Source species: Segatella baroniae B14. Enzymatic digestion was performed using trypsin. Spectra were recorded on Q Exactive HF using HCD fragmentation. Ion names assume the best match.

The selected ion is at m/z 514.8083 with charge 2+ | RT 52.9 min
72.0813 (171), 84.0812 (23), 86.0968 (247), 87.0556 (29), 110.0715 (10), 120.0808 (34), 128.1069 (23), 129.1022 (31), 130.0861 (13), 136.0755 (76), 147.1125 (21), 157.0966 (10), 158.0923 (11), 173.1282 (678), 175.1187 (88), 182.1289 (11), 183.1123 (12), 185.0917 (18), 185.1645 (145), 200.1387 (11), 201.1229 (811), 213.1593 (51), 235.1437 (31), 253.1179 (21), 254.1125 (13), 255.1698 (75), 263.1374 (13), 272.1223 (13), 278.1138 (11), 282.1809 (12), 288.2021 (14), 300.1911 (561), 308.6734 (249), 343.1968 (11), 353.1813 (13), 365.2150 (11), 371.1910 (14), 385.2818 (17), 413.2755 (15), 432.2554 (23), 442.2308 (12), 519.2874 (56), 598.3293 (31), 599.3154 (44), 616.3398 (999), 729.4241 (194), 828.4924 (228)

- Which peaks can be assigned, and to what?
  616.34 (y6); 201.12 (b2); 173.13 (a2); 300.19 (b3); 308.67 (y6(2+)); 86.10 (imm. L/I); 828.49 (y8); 729.42 (y7); 72.08 (imm. V); 185.16 (internal IV-28); 175.12 (y1); 519.29 (y5); 213.16 (internal IV); 599.32 (y6-17); 598.33 (y6-18); 432.26 (y4); 185.09 (internal PS); 385.28 (a4); 413.28 (b4); 371.19 (internal PSSV); 272.12 (internal PSS); 254.11 (internal PSS-18); 282.18 (b3-18); 442.23 (internal PSSVA); 183.11 (b2-18); 365.22 (y7(2+)); 158.09 (y1-17); 157.10 (internal PS-28)

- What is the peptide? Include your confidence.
  SIVIPSSVAR (prob. 99%)

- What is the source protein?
  Cell surface protein (PBR_2644, D8DX21), residues 173 to 182.

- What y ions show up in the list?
  y1, y4, y5, y6, y7 and y8.

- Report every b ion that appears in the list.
  b2, b3 and b4.